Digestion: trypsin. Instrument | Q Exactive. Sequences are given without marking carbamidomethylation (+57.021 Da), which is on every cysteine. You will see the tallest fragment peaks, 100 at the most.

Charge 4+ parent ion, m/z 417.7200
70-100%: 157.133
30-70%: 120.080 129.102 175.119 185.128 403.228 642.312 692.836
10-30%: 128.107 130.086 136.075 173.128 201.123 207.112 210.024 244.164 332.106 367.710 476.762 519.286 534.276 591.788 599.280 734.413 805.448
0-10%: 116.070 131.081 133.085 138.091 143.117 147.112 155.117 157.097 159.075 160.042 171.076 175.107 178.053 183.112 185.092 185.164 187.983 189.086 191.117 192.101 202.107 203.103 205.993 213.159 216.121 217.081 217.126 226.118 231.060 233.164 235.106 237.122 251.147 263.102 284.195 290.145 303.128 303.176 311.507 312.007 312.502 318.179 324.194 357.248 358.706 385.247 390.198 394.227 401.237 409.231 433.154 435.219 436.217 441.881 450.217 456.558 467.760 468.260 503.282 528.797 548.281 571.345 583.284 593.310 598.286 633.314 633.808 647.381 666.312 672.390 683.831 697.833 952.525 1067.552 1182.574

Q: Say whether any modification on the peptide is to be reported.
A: No, there is none to report.

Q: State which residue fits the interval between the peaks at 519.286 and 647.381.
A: The gap is 128.095, which matches lysine (K), residue mass 128.095.

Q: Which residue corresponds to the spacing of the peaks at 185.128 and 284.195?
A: Taking the difference yields 99.067, in agreement with valine (V), residue mass 99.068.

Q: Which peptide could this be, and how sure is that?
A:
  AIVTTDDFASKTKDR 99%

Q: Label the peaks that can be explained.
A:
175.119	y1
290.145	y2
519.286	y4
647.381	y5
324.194	y5 2+
734.413	y6
367.710	y6 2+
805.448	y7
403.228	y7 2+
952.525	y8
476.762	y8 2+
318.179	y8 3+
1067.552	y9
534.276	y9 2+
1182.574	y10
591.788	y10 2+
642.312	y11 2+
692.836	y12 2+
185.128	b2
284.195	b3
385.247	b4
358.706	y6-H2O 2+
394.227	y7-H2O 2+
467.760	y8-H2O 2+
683.831	y12-H2O 2+
157.133	a2
357.248	a4
131.081	AS-CO internal
159.075	AS internal
173.128	VT-CO internal
175.107	TT-CO internal
183.112	VT-H2O internal
185.092	TT-H2O internal
185.164	IV-CO internal
189.086	TD-CO internal
201.123	VT internal
203.103	TT internal
213.159	IV internal
217.081	TD internal
231.060	DD internal
235.106	DF-CO internal
263.102	DF internal
332.106	TDD internal
433.154	TTDD internal
120.080	imm. F

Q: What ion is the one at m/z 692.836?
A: Peak m/z 692.836 -> y12 2+: the last 12 residues (TTDDFASKTKDR), charge 2+.

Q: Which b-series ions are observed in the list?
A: b2, b3 and b4.

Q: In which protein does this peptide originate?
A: G patch domain-containing protein 1 (GPATCH1, Q9BRR8, Homo sapiens), residues 109 to 123 (other genes whose proteins hold it: 1).